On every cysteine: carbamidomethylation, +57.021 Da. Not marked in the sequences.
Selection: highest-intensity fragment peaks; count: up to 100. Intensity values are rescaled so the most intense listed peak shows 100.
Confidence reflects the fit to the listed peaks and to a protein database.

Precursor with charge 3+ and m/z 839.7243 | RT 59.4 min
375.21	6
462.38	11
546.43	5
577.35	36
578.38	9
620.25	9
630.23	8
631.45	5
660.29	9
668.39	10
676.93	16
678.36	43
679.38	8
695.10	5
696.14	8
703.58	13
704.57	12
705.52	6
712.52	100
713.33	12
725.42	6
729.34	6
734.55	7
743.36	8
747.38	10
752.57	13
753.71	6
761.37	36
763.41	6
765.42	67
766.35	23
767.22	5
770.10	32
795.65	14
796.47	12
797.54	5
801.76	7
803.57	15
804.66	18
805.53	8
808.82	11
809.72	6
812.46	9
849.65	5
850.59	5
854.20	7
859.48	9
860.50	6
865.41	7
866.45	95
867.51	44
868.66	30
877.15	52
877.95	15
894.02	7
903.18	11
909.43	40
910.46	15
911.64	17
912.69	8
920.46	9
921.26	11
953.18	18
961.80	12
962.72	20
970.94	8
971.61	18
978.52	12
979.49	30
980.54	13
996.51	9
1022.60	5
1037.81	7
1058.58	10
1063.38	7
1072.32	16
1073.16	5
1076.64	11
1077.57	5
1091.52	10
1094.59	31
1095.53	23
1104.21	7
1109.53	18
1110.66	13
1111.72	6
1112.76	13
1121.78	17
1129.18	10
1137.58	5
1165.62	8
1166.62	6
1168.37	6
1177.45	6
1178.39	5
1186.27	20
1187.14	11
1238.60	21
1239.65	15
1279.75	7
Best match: DQAESHQISLENADLTSTN[Deamidated]SVEK
Confidence in the match: very likely, 95%
Mods: deamidation on N19
Formula: C102H165N29O45
Theoretical neutral mass: 2516.1514 Da
Matched intensity: 62%
Precursor neutral mass: 2516.151 Da
Order not shown by the fragments: D1-Q2, A3-I8
Ion assignments: [(375.21, "y3"), (462.38, "y4"), (577.35, "y5"), (678.36, "y6"), (765.42, "y7"), (866.45, "y8"), (979.49, "y9"), (1094.59, "y10"), (1165.62, "y11"), (1279.75, "y12"), (761.37, "y14^2+"), (1137.58, "y21^2+"), (909.43, "b8"), (996.51, "b9"), (1109.53, "b10"), (1238.60, "b11"), (676.93, "b12^2+"), (712.52, "b13^2+"), (770.10, "b14^2+"), (877.15, "b16^2+"), (920.46, "b17^2+"), (970.94, "b18^2+"), (1072.32, "b20^2+"), (1121.78, "b21^2+"), (1186.27, "b22^2+"), (747.38, "y7-H2O"), (1091.52, "b10-H2O"), (911.64, "b17-H2O^2+"), (578.38, "y5 iso1"), (679.38, "y6 iso1"), (766.35, "y7 iso1"), (867.51, "y8 iso1"), (910.46, "b8 iso1"), (980.54, "y9 iso1"), (1095.53, "y10 iso1"), (1110.66, "b10 iso1"), (1166.62, "y11 iso1"), (1239.65, "b11 iso1")]

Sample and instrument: Species listed for the study: Mesomycoplasma hyopneumoniae 232 and Mycoplasma feriruminatoris. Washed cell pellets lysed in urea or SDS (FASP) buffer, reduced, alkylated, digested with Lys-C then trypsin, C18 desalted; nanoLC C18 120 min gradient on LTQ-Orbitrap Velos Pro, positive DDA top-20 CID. Conditions of this sample: strain: 232; material: cells; medium: Hayflick medium without glucose with 0.5% sodium pyruvate; time: 48 h growth. Protein cleavage by trypsin. Run on LTQ Orbitrap Velos, fragmented with CID. MS2 resolution: low (0.5 m/z tolerance).